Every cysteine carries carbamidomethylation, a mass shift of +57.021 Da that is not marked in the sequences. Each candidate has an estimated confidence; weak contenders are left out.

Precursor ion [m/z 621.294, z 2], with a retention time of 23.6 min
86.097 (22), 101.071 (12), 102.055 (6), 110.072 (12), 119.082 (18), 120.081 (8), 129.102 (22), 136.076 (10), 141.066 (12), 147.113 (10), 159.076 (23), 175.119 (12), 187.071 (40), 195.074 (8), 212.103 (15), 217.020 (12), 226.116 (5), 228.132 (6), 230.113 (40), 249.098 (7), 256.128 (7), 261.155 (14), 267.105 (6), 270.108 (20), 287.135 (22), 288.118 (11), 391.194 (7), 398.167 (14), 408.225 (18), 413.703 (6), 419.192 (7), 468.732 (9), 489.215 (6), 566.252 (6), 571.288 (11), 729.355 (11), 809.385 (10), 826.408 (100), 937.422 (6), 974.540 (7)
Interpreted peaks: {"147.113": "y1 +K", "261.155": "y2 +N", "408.225": "y3 +F", "571.288": "y4 +Y", "729.355": "y6 +SA", "826.408": "y7 +P", "187.071": "b2 +GE", "288.118": "b3 +T", "129.102": "y1-H2O", "391.194": "y3-NH3", "809.385": "y7-NH3", "468.732": "y8-H2O++", "270.108": "b3-H2O", "398.167": "b4-H2O", "159.076": "a2", "212.103": "int(TQ-H2O)", "226.116": "int(QP)", "230.113": "int(TQ)", "256.128": "int(PSA)", "419.192": "int(PSAY)", "101.071": "imm Q", "102.055": "imm E", "120.081": "imm F", "136.076": "imm Y"}
Proposed peptide: GETQPSAYFNK [confident]
Elemental formula: C55H80N14O19
Share of listed intensity explained: 72%
Bonds covered: 8 of 10
Protein's organism: Giardia duodenalis
Measured neutral mass: 1240.573 Da
Order taken from the database: G1-E2, S6-A7

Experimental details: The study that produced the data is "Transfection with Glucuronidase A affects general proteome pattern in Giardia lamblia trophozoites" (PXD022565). This sample is of Giardia duodenalis assemblage B origin. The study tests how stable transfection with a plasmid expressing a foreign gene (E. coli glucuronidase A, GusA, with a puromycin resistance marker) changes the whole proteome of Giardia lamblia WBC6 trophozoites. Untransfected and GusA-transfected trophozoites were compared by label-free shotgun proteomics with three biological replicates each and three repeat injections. The sample was digested using trypsin. Mass spectrometer: Q Exactive HF. Fragmentation method: HCD.